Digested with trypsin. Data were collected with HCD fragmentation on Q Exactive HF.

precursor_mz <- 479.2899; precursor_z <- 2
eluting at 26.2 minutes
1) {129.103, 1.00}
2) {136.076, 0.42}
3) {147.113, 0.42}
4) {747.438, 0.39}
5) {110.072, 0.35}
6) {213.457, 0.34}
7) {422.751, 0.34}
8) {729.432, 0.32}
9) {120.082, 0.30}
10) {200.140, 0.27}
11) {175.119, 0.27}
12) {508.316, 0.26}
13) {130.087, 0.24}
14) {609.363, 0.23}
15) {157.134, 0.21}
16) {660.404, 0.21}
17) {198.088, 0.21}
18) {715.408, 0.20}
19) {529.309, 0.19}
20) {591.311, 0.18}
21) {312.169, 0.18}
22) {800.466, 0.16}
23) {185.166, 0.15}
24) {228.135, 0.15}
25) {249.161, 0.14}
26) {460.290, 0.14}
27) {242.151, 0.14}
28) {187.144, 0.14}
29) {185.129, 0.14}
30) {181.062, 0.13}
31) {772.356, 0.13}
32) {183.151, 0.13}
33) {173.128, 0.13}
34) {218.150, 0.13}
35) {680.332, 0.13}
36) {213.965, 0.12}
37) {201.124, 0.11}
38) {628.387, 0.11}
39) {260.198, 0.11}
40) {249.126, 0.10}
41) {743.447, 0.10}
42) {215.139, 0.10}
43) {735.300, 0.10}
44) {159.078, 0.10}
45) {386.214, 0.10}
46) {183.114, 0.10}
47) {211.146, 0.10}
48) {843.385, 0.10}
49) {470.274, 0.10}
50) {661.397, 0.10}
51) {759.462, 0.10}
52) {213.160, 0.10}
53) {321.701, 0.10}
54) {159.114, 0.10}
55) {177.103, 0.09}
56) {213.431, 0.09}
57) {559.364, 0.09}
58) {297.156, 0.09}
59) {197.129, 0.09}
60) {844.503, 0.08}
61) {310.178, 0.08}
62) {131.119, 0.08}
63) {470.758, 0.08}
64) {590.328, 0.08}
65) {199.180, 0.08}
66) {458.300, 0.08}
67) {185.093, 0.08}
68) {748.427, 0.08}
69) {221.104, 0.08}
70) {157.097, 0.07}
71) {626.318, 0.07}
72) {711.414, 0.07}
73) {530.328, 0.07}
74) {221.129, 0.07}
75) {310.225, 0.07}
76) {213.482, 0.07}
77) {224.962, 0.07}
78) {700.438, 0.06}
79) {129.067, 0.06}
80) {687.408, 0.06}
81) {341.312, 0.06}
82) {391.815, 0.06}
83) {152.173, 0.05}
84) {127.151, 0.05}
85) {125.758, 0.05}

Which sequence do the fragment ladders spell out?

The uncharged mass of the precursor at m/z 479.2899 (2+) is 956.565 Da.

Reading from the C-terminal end, the y series starts at water plus a proton (19.018):
y1 175.119: +156.101 = R
y? 460.290: +285.171 = an unread stretch
y? 559.364: +99.074 = V
y? 660.404: +101.040 = T
y? 747.438: +87.034 = S
y? 844.503: +97.065 = P
Gap between the last y ion and the whole peptide (MH+): 113.07 = L/I

These singly charged ions give only part of the sequence: LPSTV<285.171>R. I and L are not distinguished.

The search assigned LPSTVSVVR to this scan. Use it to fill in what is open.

SVV accounts for the 285.171 gap (calc. 285.169).
Total: 956.565 Da calculated, 956.565 Da from the precursor.

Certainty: 0.99
Assignments: 747.438 y7; 422.751 y8 2+; 729.432 y7-H2O; 175.119 y1; 660.404 y6; 460.290 y4; 183.151 a2; 211.146 b2; 321.701 y6-H2O 2+; 559.364 y5; 844.503 y8